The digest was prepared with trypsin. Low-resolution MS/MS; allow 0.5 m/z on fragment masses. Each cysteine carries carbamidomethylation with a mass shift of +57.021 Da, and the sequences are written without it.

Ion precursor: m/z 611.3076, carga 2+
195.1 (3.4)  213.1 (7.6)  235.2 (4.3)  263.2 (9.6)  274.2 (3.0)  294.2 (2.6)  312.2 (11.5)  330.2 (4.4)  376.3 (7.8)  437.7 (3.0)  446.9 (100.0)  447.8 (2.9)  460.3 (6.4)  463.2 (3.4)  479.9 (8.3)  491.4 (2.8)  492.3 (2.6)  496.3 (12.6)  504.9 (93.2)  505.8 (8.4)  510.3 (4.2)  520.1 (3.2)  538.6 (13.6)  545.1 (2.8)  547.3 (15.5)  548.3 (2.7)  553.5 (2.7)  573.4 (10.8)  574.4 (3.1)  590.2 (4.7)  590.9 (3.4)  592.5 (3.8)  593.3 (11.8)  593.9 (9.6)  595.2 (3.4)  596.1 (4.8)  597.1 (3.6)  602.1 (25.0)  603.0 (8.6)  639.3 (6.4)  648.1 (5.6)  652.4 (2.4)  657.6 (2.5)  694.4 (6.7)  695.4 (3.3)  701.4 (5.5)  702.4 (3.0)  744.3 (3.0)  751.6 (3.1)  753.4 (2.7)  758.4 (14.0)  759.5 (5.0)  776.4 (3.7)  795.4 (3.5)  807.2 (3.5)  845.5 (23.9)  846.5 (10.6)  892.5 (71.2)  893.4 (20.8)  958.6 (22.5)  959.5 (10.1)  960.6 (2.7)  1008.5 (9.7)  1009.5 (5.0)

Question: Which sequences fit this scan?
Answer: ETVPTFSGEVR - secure, 99%

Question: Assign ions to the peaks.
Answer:
- b2-H2O+, 213.1
- y2+, 274.2
- b3-H2O+, 312.2
- b3+, 330.2
- y8++, 446.9
- y4+, 460.3
- y9++, 496.3
- b5-H2O+, 510.3
- y5+, 547.3
- y5+ M+1, 548.3
- y6+, 694.4
- y6+ M+1, 695.4
- b7-H2O+, 744.3
- y7+, 795.4
- y8+, 892.5
- y8+ M+1, 893.4

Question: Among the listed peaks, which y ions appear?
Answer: y2, y4, y5, y6, y7, y8 and y9.